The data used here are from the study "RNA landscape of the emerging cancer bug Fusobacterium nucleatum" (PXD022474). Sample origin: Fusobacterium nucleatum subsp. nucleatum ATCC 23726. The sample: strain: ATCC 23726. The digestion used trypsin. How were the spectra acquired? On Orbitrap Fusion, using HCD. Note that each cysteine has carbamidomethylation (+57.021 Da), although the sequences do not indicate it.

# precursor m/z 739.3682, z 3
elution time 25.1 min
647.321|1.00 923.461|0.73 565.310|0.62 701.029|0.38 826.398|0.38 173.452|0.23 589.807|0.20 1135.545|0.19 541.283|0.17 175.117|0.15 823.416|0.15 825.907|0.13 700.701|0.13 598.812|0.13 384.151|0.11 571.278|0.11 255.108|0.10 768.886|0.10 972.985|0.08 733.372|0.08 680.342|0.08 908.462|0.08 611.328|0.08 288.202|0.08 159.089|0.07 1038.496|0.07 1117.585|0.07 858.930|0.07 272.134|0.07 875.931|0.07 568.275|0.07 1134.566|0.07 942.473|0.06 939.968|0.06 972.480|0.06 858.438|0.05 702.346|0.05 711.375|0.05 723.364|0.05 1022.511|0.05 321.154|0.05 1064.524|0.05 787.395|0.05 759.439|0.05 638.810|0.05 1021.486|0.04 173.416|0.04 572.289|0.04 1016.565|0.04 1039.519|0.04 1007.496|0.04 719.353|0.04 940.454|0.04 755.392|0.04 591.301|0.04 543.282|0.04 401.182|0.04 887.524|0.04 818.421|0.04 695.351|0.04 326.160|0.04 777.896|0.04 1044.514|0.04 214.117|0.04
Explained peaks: 647.32 = b11²⁺, 923.46 = y8, 565.31 = y4, 701.03 = y18³⁺, 826.40 = b15²⁺, 589.81 = b10²⁺, 1135.55 = y10, 541.28 = b9²⁺, 175.12 = y1, 823.42 = y14²⁺, 384.15 = b3-NH3, 571.28 = b5, 255.11 = b2-NH3, 768.89 = b14²⁺, 972.99 = y17²⁺, 733.37 = p-H2O³⁺, 680.34 = y5, 908.46 = y16²⁺, 159.09 = W immonium, 1038.50 = y9, 858.93 = y15²⁺, 272.13 = b2, 875.93 = b16²⁺, 568.28 = y10²⁺, 939.97 = b17²⁺, 723.36 = PAWRPN(+0.98) internal, 321.15 = y2-NH3, 1064.52 = b9-NH3, 638.81 = b11-NH3²⁺, 1021.49 = b18²⁺, 719.35 = b13²⁺, 401.18 = b3, 326.16 = b6-NH3²⁺
What it could be:
  DREVAPAWRPN(+0.98)GSVDVQYR (0.99)
PTMs: deamidation on N11 | Precursor error: +2.6 ppm | Bond coverage: 14 of 18 | Protein match: Major outer membrane protein (HMPREF0397_1003, D5RCR8) | Location: 47-65 | Protein's organism: Fusobacterium nucleatum | Neutral mass: 2215.083 Da | Order not fixed by the main ion series: P6-R9, G12-S13